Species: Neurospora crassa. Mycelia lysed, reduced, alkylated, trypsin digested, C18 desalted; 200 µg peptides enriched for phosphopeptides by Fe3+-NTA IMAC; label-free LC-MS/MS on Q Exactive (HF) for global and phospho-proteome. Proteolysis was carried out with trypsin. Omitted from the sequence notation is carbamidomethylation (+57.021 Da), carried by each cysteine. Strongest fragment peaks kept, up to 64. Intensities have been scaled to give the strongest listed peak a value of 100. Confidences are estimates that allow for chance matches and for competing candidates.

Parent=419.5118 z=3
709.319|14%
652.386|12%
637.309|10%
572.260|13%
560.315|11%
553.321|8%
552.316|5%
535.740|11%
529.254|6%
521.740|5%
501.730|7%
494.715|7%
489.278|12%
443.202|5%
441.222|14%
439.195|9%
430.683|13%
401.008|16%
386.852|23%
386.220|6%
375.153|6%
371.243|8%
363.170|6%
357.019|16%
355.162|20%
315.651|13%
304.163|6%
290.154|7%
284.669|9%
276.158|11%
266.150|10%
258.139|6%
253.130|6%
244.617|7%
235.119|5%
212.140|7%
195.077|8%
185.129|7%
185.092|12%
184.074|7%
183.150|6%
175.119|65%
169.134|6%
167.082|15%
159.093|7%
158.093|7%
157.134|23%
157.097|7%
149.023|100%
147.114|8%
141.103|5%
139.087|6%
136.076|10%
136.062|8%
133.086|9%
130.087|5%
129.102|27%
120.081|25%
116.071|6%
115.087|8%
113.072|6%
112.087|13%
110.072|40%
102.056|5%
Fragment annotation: 175.119 y1; 304.163 y2; 441.222 y3; 572.260 y4; 709.319 y5; 355.162 y5(2+); 158.093 y1-17; 167.082 b2-98; 386.852 precursor-98(3+); 102.056 imm(E); 110.072 imm(H); 112.087 imm(R-17)
Putative IDs:
  S[Phospho]PSPVHMHER	0.50
  SPS[Phospho]PVHMHER	0.45